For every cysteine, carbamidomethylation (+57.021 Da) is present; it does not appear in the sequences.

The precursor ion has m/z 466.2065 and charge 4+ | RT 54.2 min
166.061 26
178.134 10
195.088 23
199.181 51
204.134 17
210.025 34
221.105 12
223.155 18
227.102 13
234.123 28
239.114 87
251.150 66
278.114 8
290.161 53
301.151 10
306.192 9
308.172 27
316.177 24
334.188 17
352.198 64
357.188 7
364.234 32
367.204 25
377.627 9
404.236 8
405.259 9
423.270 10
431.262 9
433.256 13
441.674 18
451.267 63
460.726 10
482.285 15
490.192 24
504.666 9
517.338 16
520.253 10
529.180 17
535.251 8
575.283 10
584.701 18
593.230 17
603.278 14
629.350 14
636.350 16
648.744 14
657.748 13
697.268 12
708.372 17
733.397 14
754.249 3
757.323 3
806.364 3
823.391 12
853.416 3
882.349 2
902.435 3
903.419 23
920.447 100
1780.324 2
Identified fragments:
882.349: y8
441.674: y8++
593.230: y11++
657.748: y12++
239.114: b2
352.198: b3
451.267: b4
648.744: y12-H2O++
697.268: y13-H2O++
221.105: b2-H2O
334.188: b3-H2O
433.256: b4-H2O
423.270: a4
Call: HTIVPESTDGNGPDWAK plus a calcium ion in place of two protons (+37.947 Da), site not determined [about even]

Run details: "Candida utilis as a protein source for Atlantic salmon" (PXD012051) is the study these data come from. Sample: Salmo salar. Conditions of this sample: material: blood plasma. Digested with trypsin. Note that the instrument was Q Exactive.